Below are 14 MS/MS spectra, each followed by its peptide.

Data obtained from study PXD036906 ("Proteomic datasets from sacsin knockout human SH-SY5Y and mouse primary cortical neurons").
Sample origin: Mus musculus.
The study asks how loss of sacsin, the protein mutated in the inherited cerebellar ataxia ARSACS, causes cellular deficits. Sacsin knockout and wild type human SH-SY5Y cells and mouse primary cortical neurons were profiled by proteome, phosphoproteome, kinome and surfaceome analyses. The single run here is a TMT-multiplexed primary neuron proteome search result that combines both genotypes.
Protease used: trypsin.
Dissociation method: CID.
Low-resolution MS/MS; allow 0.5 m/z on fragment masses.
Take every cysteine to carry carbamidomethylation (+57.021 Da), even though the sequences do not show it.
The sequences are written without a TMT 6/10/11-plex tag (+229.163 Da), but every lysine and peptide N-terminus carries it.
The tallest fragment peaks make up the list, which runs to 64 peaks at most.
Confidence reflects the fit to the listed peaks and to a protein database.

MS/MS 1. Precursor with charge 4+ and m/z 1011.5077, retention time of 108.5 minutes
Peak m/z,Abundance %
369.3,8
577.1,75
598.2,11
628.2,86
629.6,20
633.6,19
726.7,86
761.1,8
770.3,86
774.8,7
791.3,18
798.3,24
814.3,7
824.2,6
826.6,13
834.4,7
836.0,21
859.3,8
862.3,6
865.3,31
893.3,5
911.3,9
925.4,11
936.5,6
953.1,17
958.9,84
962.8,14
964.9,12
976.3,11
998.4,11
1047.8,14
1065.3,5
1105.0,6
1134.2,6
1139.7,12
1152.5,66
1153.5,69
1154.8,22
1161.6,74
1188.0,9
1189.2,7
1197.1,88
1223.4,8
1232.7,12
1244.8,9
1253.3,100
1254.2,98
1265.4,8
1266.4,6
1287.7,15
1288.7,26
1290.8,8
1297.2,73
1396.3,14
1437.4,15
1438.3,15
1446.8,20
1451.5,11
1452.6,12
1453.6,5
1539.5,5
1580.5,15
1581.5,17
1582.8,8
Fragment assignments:
- 628.2: y6
- 814.3: y7 +W
- 998.4: y9 +PS
- 1152.5: y11 +PG
- 577.1: y11^2
- 1451.5: y14 +PTT
- 726.7: y14^2
- 770.3: y15^2 +S
- 826.6: y16^2 +I
- 1288.7: y25^2
- 865.3: b5
- 936.5: b6 +A
- 1065.3: b7 +E
- 1265.4: b9 +EA
- 1580.5: b12 +SDI
- 834.4: b13^2 +S
- 1197.1: b20^2
- 1287.7: b22-H2O^2
- 1437.4: b25-H2O^2
- 1253.3: b21^2 or y12
- 1266.4: b9 13C
- 1452.6: y14 13C
Leading candidate: TLYEEAEEASDISQQVANLAISPTTPGPSWPGDALR
Confidence in the match: 90%

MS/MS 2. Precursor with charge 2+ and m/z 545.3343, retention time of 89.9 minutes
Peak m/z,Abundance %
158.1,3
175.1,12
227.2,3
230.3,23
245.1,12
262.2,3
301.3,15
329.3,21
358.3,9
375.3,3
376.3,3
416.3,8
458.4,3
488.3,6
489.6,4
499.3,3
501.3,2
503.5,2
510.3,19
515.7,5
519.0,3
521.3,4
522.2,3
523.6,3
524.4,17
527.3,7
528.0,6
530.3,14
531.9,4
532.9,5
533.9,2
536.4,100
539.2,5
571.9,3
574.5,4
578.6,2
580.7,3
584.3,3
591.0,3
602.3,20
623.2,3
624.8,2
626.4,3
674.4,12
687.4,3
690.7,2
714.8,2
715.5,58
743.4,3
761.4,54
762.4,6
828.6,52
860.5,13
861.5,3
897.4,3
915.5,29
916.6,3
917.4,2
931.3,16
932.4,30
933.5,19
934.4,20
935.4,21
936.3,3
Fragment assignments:
- 175.1: y1 +R
- 262.2: y2 +S
- 375.3: y3 +I
- 488.3: y4 +I
- 674.4: y5 +W
- 761.4: y6 +S
- 329.3: b1 +V
- 416.3: b2 +S
- 602.3: b3 +W
- 715.5: b4 +I
- 828.6: b5 +I
- 915.5: b6 +S
- 158.1: y1-NH3
- 358.3: y3-NH3
- 743.4: y6-H2O
- 301.3: a1
- 687.4: a4
- 245.1: y2-NH3 or y4^2
- 536.4: p-H2O^2
- 762.4: y6 13C
- 916.6: b6 13C
Leading candidate: VSWIISR
Confidence in the match: 99%

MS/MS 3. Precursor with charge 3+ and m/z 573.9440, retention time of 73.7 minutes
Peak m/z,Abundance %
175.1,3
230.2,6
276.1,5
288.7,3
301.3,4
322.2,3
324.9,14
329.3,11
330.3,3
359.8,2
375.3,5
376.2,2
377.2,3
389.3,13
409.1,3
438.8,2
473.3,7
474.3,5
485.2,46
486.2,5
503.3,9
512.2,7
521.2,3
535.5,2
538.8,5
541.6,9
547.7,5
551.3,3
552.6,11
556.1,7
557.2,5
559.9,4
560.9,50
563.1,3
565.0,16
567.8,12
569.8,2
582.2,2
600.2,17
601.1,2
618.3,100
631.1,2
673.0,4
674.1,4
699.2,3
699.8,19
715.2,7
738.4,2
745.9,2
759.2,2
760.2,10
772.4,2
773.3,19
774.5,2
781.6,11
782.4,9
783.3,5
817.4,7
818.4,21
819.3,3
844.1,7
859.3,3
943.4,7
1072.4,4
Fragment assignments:
- 175.1: y1 +R
- 322.2: y2 +F
- 485.2: y3 +Y
- 600.2: y4 +D
- 715.2: y5 +D
- 943.4: y7 +VE
- 1072.4: y8 +E
- 377.2: b1 +F
- 324.9: b3^2 +RD
- 389.3: b4^2 +E
- 438.8: b5^2 +V
- 503.3: b6^2 +E
- 560.9: b7^2 +D
- 618.3: b8^2 +D
- 699.8: b9^2 +Y
- 773.3: b10^2 +F
- 582.2: y4-H2O
- 760.2: b4-NH3
- 567.8: p-H2O^3
- 486.2: y3 13C
- 601.1: y4 13C
Leading candidate: FRDEVEDDYFR
Confidence in the match: 99%

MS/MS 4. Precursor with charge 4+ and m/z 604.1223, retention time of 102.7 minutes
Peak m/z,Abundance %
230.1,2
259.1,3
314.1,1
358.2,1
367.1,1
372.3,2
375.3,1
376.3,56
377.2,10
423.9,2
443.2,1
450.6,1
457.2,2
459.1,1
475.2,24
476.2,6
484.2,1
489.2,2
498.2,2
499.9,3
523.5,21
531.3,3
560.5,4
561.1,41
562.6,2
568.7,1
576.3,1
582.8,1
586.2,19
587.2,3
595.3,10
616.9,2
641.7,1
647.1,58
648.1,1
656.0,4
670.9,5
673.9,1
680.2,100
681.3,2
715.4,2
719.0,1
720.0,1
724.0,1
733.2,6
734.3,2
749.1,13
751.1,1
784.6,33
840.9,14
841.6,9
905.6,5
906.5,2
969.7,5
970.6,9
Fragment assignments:
- 376.3: y1 +K
- 475.2: y2 +V
- 733.2: y4 +EE
- 656.0: b8^2
- 749.1: b9^2 +W
- 784.6: b10^2 +A
- 840.9: b11^2 +L
- 905.6: b12^2 +E
- 586.2: y3-H2O
- 715.4: y4-H2O
- 377.2: y1 13C
- 476.2: y2 13C
- 734.3: y4 13C
Leading candidate: IKPVVDSLWALEEVK
Confidence in the match: 99%

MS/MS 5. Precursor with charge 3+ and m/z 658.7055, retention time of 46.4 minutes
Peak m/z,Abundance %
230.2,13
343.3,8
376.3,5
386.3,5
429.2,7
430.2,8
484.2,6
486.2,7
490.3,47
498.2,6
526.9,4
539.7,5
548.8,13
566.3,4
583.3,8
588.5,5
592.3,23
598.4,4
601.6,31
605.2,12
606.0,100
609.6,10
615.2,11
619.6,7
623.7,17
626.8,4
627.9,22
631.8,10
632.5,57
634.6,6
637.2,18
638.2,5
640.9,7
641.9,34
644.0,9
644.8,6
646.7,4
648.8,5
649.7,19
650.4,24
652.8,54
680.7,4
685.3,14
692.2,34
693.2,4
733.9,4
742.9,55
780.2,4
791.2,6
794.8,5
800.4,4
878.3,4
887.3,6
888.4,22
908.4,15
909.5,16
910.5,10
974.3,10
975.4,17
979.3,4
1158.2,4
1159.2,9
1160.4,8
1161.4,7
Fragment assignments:
- 376.3: y1 +K
- 605.2: y3 +DN
- 692.2: y4 +S
- 878.3: y6 +SV
- 979.3: y7 +T
- 794.8: y13^2
- 386.3: b1 +R
- 498.2: b7^2
- 548.8: b8^2 +T
- 592.3: b9^2 +S
- 641.9: b10^2 +V
- 685.3: b11^2 +S
- 742.9: b12^2 +D
- 490.3: y2 or y7^2
- 652.8: p-H2O^3
- 693.2: y4 13C
Leading candidate: RPPSQSLTSVSDNK
Confidence in the match: 99%

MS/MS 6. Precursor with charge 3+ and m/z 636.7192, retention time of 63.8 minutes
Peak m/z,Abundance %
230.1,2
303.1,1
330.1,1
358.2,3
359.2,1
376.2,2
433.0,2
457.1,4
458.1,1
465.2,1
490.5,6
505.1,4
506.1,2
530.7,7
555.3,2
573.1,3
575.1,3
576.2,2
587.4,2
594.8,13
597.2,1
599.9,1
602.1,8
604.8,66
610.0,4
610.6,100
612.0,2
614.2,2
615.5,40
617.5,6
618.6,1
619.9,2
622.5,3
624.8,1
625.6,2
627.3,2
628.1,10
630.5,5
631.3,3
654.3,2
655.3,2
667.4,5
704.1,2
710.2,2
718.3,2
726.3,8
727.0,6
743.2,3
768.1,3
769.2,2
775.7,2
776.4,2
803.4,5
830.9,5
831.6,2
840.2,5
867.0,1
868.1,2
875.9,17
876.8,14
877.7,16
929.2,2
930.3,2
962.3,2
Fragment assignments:
- 726.3: y12^2
- 490.5: b8^2
- 667.4: b11^2 +PQE
- 594.8: b10-NH3^2
Leading candidate: GAVPGVLRPQEAAGK
Confidence in the match: 90%

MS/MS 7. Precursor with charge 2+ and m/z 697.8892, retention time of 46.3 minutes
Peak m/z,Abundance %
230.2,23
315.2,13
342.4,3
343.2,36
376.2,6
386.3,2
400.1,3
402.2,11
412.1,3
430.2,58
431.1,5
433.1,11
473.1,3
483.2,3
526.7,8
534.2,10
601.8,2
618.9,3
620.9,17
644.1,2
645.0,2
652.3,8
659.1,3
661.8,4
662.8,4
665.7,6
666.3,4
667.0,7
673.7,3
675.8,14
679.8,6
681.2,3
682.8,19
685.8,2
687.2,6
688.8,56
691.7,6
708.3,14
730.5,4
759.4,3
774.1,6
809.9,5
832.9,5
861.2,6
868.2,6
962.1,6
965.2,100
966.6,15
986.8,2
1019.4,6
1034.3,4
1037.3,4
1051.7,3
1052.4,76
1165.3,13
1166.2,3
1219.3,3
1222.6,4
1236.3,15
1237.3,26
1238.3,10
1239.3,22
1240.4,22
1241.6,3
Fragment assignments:
- 376.2: y1 +K
- 433.1: y2 +G
- 534.2: y3 +T
- 708.3: y5 +SS
- 965.2: y7 +PC
- 483.2: y7^2
- 1052.4: y8 +S
- 526.7: y8^2
- 343.2: b1 +L
- 430.2: b2 +S
- 687.2: b4 +PC
- 1019.4: b8
- 1034.3: y8-H2O
- 412.1: b2-H2O
- 315.2: a1
- 402.2: a2
- 688.8: p-H2O^2
- 431.1: b2 13C
Leading candidate: LSPCSSTGK
Confidence in the match: 99%

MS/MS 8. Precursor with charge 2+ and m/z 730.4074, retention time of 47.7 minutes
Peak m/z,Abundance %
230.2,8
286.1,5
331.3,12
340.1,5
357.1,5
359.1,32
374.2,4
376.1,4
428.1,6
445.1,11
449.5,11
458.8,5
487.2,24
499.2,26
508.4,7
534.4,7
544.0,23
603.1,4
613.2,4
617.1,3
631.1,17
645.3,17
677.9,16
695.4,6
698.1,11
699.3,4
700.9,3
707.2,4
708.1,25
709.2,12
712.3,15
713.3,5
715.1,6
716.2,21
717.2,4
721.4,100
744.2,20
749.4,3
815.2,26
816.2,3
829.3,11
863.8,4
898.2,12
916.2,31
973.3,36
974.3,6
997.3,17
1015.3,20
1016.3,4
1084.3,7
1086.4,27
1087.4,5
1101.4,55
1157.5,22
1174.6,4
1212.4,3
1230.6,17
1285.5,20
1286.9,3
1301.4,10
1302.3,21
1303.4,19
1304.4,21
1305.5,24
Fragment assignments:
- 445.1: y4
- 645.3: y6 +TV
- 716.2: y7 +A
- 829.3: y8 +L
- 973.3: y10 +GS
- 1101.4: y11 +Q
- 359.1: b1 +E
- 631.1: b4 +QGS
- 744.2: b5 +L
- 815.2: b6 +A
- 1015.3: b8 +TV
- 1086.4: b9 +A
- 1157.5: b10 +A
- 1285.5: b11 +Q
- 357.1: y3-NH3
- 428.1: y4-NH3
- 698.1: y7-H2O
- 449.5: y9-H2O^2
- 1084.3: y11-NH3
- 613.2: b4-H2O
- 898.2: b7-H2O
- 997.3: b8-H2O
- 603.1: a4
- 487.2: b2 or y10^2
- 544.0: y5 or b3
- 916.2: y9 or b7
- 721.4: p-H2O^2
- 699.3: y7-H2O 13C
- 717.2: y7 13C
- 816.2: b6 13C
- 974.3: y10 13C
- 1016.3: b8 13C
- 1087.4: b9 13C
Leading candidate: EQGSLATVAAQR
Confidence in the match: 99%

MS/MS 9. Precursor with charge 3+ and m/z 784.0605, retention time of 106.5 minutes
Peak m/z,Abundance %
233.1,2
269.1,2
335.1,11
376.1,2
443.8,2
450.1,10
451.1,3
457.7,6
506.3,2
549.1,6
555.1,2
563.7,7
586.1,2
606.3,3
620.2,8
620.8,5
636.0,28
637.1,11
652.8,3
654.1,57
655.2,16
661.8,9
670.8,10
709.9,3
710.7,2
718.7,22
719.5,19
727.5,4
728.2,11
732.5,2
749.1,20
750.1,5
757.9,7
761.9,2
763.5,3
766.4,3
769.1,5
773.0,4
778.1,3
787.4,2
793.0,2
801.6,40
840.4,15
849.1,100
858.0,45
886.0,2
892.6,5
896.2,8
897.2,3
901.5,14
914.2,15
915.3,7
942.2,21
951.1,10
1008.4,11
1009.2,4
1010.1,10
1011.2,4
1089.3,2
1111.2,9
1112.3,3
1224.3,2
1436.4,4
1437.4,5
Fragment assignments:
- 335.1: y2 +CR
- 450.1: y3 +D
- 549.1: y4 +V
- 636.0: y5 +S
- 749.1: y6 +L
- 896.2: y7 +F
- 1010.1: y8 +N
- 1111.2: y9 +T
- 1224.3: y10 +I
- 1436.4: y12 +PD
- 849.1: y14^2 +PY
- 555.1: b3 +SHT
- 654.1: b4 +V
- 376.1: b5^2 +P
- 914.2: b6 +Y
- 457.7: b6^2
- 563.7: b8^2 +PD
- 620.2: b9^2 +I
- 670.8: b10^2 +T
- 728.2: b11^2 +N
- 801.6: b12^2 +F
- 858.0: b13^2 +L
- 901.5: b14^2 +S
- 951.1: b15^2 +V
- 661.8: b10-H2O^2 or y11-NH3^2
- 718.7: y12^2 or b11-H2O^2
- 942.2: b15-H2O^2 or b15-NH3^2
- 1008.4: b16^2 or y17-H2O^2
- 778.1: p-H2O^3
- 451.1: y3 13C
- 637.1: y5 13C
- 655.2: b4 13C
- 750.1: y6 13C
- 897.2: y7 13C
- 915.3: b6 13C
- 1112.3: y9 13C
Leading candidate: SHTVPYPDITNFLSVDCR
Confidence in the match: 99%

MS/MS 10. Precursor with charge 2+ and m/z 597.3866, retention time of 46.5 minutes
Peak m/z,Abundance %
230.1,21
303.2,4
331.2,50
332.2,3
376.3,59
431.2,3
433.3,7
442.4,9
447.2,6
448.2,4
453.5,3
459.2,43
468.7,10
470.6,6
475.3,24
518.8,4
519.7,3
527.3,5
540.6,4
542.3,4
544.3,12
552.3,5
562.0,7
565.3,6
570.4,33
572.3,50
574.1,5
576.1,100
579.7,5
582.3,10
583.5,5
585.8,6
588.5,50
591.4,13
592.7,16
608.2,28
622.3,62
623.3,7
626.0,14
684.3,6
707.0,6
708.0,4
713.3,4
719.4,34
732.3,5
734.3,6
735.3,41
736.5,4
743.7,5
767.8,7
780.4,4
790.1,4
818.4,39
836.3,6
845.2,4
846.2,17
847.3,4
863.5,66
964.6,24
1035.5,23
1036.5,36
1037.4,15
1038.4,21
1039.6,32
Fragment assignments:
- 376.3: y1 +K
- 475.3: y2 +V
- 622.3: y3 +F
- 735.3: y4 +I
- 447.2: y6^2 +AS
- 459.2: b3 +AAS
- 572.3: b4 +I
- 719.4: b5 +F
- 818.4: b6 +V
- 431.2: a3
- 544.3: a4
- 588.5: p-H2O^2
- 623.3: y3 13C
- 736.5: y4 13C
Leading candidate: AASIFVK
Confidence in the match: 90%

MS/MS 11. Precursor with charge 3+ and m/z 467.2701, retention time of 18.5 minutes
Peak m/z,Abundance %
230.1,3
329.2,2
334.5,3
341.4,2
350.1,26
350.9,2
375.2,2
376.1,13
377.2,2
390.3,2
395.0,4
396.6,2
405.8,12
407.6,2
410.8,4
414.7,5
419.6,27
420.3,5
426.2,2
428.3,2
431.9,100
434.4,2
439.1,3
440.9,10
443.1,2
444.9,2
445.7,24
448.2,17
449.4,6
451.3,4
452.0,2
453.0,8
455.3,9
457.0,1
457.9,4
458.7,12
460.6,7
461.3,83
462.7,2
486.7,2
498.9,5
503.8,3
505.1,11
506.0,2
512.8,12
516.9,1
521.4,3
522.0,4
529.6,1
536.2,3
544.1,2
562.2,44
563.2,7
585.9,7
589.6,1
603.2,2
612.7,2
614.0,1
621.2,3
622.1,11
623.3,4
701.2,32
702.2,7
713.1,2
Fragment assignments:
- 376.1: y1 +K
- 505.1: y2 +E
- 562.2: y3 +G
- 350.1: y4^2 +H
- 407.6: y5^2 +D
- 486.7: y7^2 +AS
- 536.2: y8^2 +V
- 701.2: b5
- 419.6: b6^2 +H
- 448.2: b7^2 +G
- 512.8: b8^2 +E
- 461.3: p-H2O^3
- 377.2: y1 13C
- 506.0: y2 13C
- 563.2: y3 13C
- 702.2: b5 13C
Leading candidate: VVASDHGEK
Confidence in the match: 99%

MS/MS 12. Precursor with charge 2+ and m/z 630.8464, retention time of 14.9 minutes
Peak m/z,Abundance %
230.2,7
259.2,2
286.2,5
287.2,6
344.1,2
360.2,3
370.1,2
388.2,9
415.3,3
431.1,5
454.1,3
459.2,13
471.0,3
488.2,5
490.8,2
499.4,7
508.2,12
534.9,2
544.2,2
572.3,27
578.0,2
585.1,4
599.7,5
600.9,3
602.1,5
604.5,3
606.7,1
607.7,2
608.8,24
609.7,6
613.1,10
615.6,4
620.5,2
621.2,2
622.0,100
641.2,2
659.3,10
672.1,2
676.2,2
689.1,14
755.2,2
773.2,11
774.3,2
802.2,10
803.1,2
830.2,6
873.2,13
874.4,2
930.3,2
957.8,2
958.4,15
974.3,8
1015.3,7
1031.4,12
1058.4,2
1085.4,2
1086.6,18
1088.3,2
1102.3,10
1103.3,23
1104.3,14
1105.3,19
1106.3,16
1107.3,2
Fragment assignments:
- 488.2: y5
- 602.1: y6 +N
- 689.1: y7 +S
- 802.2: y8 +L
- 873.2: y9 +A
- 974.3: y10 +T
- 287.2: b1 +G
- 388.2: b2 +T
- 459.2: b3 +A
- 572.3: b4 +L
- 659.3: b5 +S
- 773.2: b6 +N
- 830.2: b7 +G
- 958.4: b8 +Q
- 1015.3: b9 +G
- 1086.6: b10 +A
- 471.0: y5-NH3
- 585.1: y6-NH3
- 360.2: a2
- 544.2: a4
- 622.0: p-H2O^2
- 774.3: b6 13C
- 803.1: y8 13C
Leading candidate: GTALSNGQGAR
Confidence in the match: 99%

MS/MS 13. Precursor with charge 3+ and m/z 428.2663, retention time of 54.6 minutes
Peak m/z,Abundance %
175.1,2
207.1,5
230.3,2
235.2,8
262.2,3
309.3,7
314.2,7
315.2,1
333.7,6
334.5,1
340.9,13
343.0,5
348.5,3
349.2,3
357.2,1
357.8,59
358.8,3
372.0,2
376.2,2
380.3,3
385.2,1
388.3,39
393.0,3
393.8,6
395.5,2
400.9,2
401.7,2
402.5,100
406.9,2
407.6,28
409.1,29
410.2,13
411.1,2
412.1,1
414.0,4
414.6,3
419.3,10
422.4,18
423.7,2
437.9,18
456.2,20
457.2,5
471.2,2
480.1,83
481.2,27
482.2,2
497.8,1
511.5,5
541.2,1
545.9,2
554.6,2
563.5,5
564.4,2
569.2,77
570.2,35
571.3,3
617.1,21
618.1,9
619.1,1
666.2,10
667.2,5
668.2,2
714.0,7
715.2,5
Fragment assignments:
- 175.1: y1 +R
- 409.1: y3 +FS
- 480.1: y4 +A
- 617.1: y5 +H
- 357.8: y6^2 +P
- 343.0: b1 +L
- 456.2: b2 +L
- 569.2: b3 +L
- 666.2: b4 +P
- 402.5: b5^2 +H
- 437.9: b6^2 +A
- 422.4: p-H2O^3
- 457.2: b2 13C
- 481.2: y4 13C
- 570.2: b3 13C
- 618.1: y5 13C
- 667.2: b4 13C
Leading candidate: LLLPHAFSR
Confidence in the match: 99%

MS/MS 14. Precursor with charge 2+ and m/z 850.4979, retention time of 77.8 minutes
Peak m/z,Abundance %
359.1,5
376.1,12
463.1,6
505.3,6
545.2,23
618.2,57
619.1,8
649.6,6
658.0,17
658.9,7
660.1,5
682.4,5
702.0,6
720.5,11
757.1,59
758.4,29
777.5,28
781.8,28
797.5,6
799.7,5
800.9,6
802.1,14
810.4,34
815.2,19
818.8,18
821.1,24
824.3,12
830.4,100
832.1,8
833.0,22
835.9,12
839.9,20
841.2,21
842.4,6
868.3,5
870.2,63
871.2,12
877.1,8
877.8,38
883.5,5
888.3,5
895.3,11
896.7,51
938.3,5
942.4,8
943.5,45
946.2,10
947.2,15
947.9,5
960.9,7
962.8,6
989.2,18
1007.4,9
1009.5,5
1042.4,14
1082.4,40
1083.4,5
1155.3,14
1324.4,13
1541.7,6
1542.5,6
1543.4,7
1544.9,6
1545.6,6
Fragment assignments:
- 376.1: y1 +K
- 505.3: y2 +E
- 618.2: y3 +L
- 830.4: y5 +PD
- 943.5: y6 +L
- 1042.4: y7 +V
- 1155.3: y8 +L
- 545.2: b3 +EGE
- 658.0: b4 +L
- 757.1: b5 +V
- 870.2: b6 +L
- 1082.4: b8 +PD
- 1324.4: b10 +LE
- 463.1: y6-H2O^2
- 841.2: p-H2O^2
- 619.1: y3 13C
- 658.9: b4 13C
- 871.2: b6 13C
- 1083.4: b8 13C
Leading candidate: EGELVLPDLEK
Confidence in the match: 99%